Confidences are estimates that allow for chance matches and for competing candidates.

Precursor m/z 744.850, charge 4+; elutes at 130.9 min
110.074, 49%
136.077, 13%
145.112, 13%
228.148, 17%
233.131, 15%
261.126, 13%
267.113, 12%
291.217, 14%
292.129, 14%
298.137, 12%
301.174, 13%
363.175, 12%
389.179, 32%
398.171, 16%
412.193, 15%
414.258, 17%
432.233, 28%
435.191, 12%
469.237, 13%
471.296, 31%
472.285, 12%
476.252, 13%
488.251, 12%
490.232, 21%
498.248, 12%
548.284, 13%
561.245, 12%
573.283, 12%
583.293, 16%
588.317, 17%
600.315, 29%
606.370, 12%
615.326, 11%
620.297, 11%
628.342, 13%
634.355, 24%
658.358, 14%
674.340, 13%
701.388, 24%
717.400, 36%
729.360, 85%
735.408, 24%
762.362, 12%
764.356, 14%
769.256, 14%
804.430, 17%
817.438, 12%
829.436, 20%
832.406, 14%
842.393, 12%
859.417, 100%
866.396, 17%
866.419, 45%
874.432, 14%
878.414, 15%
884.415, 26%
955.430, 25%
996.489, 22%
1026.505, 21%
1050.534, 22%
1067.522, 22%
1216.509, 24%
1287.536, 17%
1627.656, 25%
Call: (itraq4)-TWPAEHLAVVTPDQAC(mmts)AHPNWVMGR
Confidence: 99%
PTMs: an iTRAQ 4-plex tag on the N-terminus and methylthio (MMTS) blocking on C16
Molecular formula: C129[13C]3H198N37[15N]O35S3
Calculated mass: 2975.4115 Da
Cleavages seen: 13 of 24
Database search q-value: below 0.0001
Protein match: 1-deoxy-D-xylulose 5-phosphate reductoisomerase (dxr, B5EQQ4)
Protein positions: 182-206
Order not shown by the fragments: T1-W2, P3-A4, L7-A8, V9-T11, P12-Q14, N20-V22, M23-R25
Explained peaks:
298.137,int. PAE
363.175,y3
432.233,b2
435.191,int. PAEH
490.232,y8-17^2+
600.315,b4
729.360,b5
762.362,y6
842.393,y7-17
859.417,y7
866.419,b6
955.430,y17-17^2+
996.489,y8
1050.534,b8
1067.522,y9
1216.509,y10
1287.536,y11
1627.656,y14

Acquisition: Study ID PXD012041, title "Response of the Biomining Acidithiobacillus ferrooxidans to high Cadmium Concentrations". Derived from Acidithiobacillus ferrooxidans ATCC 53993. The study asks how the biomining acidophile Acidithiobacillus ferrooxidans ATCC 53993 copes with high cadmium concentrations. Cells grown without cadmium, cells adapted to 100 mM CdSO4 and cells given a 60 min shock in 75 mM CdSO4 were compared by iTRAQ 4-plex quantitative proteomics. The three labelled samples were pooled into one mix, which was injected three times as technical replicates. The sample: strain: ATCC 53993; material: cells; itraq mix: control (114), adapted to 100 mM CdSO4 (115), 60 min shock in 75 mM CdSO4 (116). The peptides result from digestion with trypsin. Instrument used: TripleTOF 5600.